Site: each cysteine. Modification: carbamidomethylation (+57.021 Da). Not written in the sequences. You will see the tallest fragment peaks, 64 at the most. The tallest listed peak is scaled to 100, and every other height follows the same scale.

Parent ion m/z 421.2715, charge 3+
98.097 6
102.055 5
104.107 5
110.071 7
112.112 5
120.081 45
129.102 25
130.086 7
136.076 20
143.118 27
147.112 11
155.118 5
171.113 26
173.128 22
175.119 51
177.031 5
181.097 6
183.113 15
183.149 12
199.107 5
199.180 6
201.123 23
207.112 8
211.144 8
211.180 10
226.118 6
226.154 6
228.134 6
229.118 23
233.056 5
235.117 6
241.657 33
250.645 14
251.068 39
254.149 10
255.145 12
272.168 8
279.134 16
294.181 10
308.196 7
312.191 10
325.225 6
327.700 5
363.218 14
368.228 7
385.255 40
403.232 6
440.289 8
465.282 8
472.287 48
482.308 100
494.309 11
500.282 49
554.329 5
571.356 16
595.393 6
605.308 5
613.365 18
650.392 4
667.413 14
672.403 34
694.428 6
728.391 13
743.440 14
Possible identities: {"LNKPTLLPPIR": "99%"}
Modified residues: none
Formula: C59H104N16O14
Calculated mass: 1260.7918 Da
Bonds covered: 6 of 10
Observed mass: 1260.793 Da
Matched peaks:
  175.12 y1+ +R
  385.26 y3+ +PI
  482.31 y4+ +P
  241.66 y4++
  595.39 y5+ +L
  228.13 b2+ +LN
  554.33 b5+ +KPT
  667.41 b6+ +L
  368.23 y3-NH3+
  465.28 y4-NH3+
  650.39 b6-NH3+
  294.18 PTL-H2O internal
  308.20 LPP internal
  312.19 PTL internal
  440.29 KPTL internal

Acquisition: Conditions of this sample: organism: Heteractis magnifica; material: tentacle tissue. Proteins were proteolysed with trypsin. The peptide ions were fragmented by HCD; the mass spectrometer was Q Exactive.